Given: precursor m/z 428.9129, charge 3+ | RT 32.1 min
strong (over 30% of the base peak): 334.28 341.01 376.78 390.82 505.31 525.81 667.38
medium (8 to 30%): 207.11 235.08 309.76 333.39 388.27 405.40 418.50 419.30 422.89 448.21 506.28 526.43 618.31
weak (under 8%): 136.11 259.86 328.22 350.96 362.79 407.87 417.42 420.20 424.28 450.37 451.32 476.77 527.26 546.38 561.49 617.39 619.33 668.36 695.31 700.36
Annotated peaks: 448.21 = y4+ | 505.31 = y5+ | 618.31 = y6+ | 309.76 = y6++ | 525.81 = y7++ | 561.49 = y8++ | 235.08 = b2+ | 667.38 = b3+ | 334.28 = b3++ | 390.82 = b4++ | 419.30 = b5++ | 476.77 = b6++ | 207.11 = a2+ | 422.89 = precursor-H2O+++ | 506.28 = y5+ isotope | 619.33 = y6+ isotope | 668.36 = b3+ isotope
First choice: YAK(tmtpro)LGDTGR
P(correct): 99%
Mass error: +0.8 ppm; Explained intensity: 69%; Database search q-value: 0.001; From protein: Roundabout homolog 1 (ROBO1, Q9Y6N7); Organism: Homo sapiens; Residues whose order the peaks leave open: T7-R9

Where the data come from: The sample was sourced from Homo sapiens. Protease used: trypsin. The spectra come from Orbitrap Fusion Lumos, and fragmentation was by CID. Low-resolution MS/MS; allow 0.5 m/z on fragment masses.